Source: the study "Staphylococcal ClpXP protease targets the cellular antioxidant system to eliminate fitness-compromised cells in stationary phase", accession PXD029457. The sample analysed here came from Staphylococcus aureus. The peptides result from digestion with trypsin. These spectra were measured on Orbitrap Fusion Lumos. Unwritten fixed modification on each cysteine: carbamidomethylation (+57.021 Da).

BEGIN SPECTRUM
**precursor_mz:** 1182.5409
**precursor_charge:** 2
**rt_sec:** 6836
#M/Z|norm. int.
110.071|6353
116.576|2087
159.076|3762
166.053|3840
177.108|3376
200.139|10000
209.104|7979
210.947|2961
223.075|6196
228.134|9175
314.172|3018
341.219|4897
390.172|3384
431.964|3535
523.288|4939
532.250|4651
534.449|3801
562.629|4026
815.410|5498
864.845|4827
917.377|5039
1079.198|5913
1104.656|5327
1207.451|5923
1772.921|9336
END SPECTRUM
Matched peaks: {"110.071": "immonium H", "200.139": "a2", "228.134": "b2", "314.172": "internal LEA", "341.219": "b3", "390.172": "y3", "523.288": "b5-18", "532.250": "y5"}
Top candidate: NLLEALNDQMNHEYFAAHAY - about even